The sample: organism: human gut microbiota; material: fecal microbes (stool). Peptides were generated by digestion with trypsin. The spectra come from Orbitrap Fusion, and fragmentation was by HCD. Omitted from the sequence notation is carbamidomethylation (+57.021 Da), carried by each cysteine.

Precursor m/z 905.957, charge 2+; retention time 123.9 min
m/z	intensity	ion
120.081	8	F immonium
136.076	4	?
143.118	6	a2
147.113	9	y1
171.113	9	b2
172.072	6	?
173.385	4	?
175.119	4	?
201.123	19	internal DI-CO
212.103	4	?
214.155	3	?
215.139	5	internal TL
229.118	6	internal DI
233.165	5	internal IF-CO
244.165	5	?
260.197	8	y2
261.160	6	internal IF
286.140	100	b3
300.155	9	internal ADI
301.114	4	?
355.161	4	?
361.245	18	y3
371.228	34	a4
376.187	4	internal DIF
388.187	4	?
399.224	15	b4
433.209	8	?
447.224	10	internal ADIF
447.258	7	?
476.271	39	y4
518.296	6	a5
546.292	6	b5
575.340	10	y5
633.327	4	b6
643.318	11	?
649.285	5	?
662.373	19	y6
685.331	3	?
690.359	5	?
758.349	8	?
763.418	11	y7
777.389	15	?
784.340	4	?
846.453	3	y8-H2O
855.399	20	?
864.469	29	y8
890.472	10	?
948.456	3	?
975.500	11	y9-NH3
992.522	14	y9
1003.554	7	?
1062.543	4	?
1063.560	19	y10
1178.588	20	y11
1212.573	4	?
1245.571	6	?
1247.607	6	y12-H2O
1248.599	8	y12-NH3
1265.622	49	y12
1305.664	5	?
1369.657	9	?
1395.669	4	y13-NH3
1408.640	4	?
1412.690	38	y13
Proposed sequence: VADIFSDAQTTSVDTLK
Confidence in the match: high, 99%
Alternatives: nothing close
Modified residues: none | Share of listed intensity explained: 76% | Cleavages seen: 15 of 16 | Residues the ladder does not order: V1-A2